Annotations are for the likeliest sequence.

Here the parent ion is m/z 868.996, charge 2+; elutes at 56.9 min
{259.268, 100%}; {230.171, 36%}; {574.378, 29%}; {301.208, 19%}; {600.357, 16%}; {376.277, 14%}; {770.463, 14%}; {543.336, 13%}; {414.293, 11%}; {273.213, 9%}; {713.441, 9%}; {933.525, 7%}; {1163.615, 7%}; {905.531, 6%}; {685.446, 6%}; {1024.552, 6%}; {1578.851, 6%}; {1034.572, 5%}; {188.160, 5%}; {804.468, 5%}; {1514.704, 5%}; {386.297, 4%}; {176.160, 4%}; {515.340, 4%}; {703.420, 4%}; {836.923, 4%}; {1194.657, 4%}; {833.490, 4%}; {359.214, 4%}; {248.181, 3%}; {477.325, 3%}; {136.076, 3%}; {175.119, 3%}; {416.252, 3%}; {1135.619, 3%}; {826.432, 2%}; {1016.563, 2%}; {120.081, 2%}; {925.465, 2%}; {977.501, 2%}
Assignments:
- 376.277: y_1 +K(+229.16)
- 477.325: y_2 +T
- 574.378: y_3 +P
- 703.420: y_4 +E
- 804.468: y_5 +T
- 1024.552: y_7 +GY
- 1194.657: y_9 +GL
- 301.208: b_1 +(+229.16)-A
- 414.293: b_2 +L
- 543.336: b_3 +E
- 600.357: b_4 +G
- 713.441: b_5 +L
- 770.463: b_6 +G
- 933.525: b_7 +Y
- 1034.572: b_8 +T
- 1163.615: b_9 +E
- 1016.563: b_8-18
- 273.213: a_1
- 386.297: a_2
- 515.340: a_3
- 685.446: a_5
- 905.531: a_7
- 1135.619: a_9
- 136.076: immonium Y
- 230.171: cleaved tag
Putative peptide: (+229.16)-ALEGLGYTEPTK(+229.16)
Conf.: very high, 99%
Formula: C73[13C]8H131N15[15N]2O24
Calculated mass: 1735.9762 Da
Bond coverage: 11 of 11
Protein's organism: Bacillus subtilis
Precursor neutral mass: 1735.977 Da

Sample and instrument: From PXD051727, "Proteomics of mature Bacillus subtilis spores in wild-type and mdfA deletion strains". The origin of the sample is Bacillus subtilis PY79. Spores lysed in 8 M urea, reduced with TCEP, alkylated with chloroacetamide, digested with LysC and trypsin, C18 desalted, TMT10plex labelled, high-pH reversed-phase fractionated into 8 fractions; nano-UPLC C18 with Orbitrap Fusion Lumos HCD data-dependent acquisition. Sample conditions: strain: PY79; material: mature spores; extract: high pH reversed-phase peptide fraction; fraction: 4. The sample was digested using trypsin.